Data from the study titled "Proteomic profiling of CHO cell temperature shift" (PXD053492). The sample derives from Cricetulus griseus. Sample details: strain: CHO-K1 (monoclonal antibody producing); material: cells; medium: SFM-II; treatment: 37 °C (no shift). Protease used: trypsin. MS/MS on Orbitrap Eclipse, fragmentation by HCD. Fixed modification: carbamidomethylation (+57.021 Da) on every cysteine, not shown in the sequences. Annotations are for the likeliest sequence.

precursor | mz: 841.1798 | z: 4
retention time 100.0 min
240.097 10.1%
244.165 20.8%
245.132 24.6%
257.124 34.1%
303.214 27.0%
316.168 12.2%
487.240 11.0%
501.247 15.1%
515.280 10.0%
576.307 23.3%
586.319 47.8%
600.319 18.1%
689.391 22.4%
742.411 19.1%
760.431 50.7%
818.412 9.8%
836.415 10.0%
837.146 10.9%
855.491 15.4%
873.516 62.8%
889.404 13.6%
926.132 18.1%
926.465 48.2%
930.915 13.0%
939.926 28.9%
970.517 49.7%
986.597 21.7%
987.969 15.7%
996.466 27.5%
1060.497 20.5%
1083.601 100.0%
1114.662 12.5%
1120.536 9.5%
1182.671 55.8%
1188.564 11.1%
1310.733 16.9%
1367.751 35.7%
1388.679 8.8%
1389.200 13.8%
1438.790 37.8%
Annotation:
* 873.516 = y8
* 760.431 = y7
* 970.517 = y17-H2O²⁺
* 926.465 = y24³⁺ isotope
* 586.319 = b6
* 257.124 = internal-QQ
* 939.926 = b17²⁺
* 996.466 = b18²⁺
* 303.214 = y2
* 576.307 = y5
* 689.391 = y6
* 986.597 = y9
* 1060.497 = b19²⁺
* 742.411 = y7-H2O
* 926.132 = y24³⁺
* 987.969 = b18-NH3²⁺
* 855.491 = y8-H2O
* 889.404 = b16²⁺
* 930.915 = b17-H2O²⁺
* 1114.662 = y10
* 1188.564 = b21²⁺
* 1388.679 = y24²⁺
Likeliest peptide: KSEAAVPPWVDSHDEETIQQQILALSADKR, 0.90
Molecular formula: C146H233N41O50
Theoretical neutral mass: 3360.6950 Da
Backbone bonds with an ion: 12 of 29
Order taken from the database: K1-V6, P7-E16, S26-D28, K29-R30
Probably co-isolated: MIAGQVLDINLAAEPK (2+, m/z 841.96): y2 244.165, b2 245.132, b3 316.168, b5 501.247, y5 515.280, b6 600.319, y10 1083.601, y11 1182.671, y12 1310.733, y13 1367.751, y14 1438.790